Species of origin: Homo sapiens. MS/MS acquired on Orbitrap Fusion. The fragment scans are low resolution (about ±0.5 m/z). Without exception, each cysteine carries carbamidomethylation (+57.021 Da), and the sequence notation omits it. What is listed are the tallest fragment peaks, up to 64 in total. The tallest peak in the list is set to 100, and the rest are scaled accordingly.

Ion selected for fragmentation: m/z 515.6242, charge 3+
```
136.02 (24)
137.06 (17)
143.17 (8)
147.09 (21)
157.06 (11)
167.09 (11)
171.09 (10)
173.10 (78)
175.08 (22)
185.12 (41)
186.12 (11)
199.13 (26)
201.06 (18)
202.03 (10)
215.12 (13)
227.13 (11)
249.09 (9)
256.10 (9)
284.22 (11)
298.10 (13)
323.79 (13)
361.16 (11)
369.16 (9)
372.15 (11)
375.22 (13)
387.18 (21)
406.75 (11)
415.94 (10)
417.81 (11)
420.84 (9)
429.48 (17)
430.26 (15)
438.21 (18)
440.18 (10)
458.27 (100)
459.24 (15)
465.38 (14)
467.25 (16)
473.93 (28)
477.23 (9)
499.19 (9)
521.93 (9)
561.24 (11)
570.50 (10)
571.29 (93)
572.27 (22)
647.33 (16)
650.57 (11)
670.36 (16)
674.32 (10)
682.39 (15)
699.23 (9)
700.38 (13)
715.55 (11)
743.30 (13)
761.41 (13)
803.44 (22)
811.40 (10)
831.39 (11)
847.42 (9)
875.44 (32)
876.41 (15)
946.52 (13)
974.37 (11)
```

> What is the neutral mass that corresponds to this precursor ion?
A neutral mass of 1543.851 Da follows from (m/z − 1.00728) × 3.

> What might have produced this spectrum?
K(+8.01)R(+10.01)EELSNVLAAMR(+10.01), probability 0.99

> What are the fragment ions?
y4	458.27
y5	571.29
y1	185.12
b7	875.44
y5 iso1	572.27
y3	387.18
b7^2	438.21
y6	670.36
y4 iso1	459.24
b7 iso1	876.41
y2-18	298.10
b6	761.41
y1-18	167.09
b4	561.24
y4-18	440.18
b5	674.32
y3-18	369.16

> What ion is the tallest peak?
The signal at m/z 458.27 corresponds to y4, namely the last 4 residues (AAMR), charge 1+.